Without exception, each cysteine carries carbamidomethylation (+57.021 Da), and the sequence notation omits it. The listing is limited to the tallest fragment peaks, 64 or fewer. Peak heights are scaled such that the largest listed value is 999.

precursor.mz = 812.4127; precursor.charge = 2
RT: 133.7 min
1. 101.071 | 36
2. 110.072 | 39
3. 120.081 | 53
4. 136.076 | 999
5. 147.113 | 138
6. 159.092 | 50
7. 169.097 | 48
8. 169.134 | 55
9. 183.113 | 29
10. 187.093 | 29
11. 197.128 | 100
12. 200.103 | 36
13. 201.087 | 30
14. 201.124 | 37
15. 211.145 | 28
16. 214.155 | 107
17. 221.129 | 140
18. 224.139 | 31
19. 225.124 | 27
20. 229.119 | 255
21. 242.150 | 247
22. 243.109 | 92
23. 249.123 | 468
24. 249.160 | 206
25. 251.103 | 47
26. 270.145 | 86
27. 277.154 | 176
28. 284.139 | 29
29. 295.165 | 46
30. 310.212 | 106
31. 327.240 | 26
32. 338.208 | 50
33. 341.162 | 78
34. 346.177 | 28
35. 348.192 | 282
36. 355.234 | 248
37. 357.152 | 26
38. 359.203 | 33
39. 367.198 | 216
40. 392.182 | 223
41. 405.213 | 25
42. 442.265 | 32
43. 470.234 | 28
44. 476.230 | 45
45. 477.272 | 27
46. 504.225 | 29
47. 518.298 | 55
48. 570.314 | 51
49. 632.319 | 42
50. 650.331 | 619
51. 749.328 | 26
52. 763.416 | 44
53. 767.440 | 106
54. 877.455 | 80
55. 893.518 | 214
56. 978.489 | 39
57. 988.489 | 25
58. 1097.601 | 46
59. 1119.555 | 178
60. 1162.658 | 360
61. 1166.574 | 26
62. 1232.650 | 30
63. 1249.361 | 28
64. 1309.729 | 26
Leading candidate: IDYINQNLPWGYK
ID confidence: 99%
Modified residues: none; Calculated mass: 1622.8093 Da; Intensity explained: 51%; Source protein: Alpha-2-HS-glycoprotein (AHSG, P02765); Position in protein: 45-57; Organism: Homo sapiens; Neutral mass: 1622.811 Da; Termini: one end was not made by the enzyme; Residues the ladder does not order: I1-D2, N5-Q6, P9-W10, G11-Y12
Interpreted peaks:
imm. Y: 136.076
y5: 650.331
b2: 229.119
b3: 392.182
y3: 367.198
internal-YI-CO: 249.160
y9: 1119.555
internal-YI: 277.154
y1: 147.113
internal-NQ: 243.109
y7: 877.455
internal-PWG: 341.162
imm. W: 159.092
y6: 763.416
a2: 201.124
imm. Q: 101.071
y10: 1232.650
internal-PWGY: 504.225
internal-PW: 284.139
internal-INQN: 470.234
internal-LP: 211.145
internal-NQN: 357.152
y8-NH3: 988.489

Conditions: Source species: Homo sapiens. Sample conditions: material: brain microvessels; extract: tryptic peptides (FASP). Enzyme used for proteolysis: trypsin. How were the spectra acquired? On Q Exactive HF, using HCD.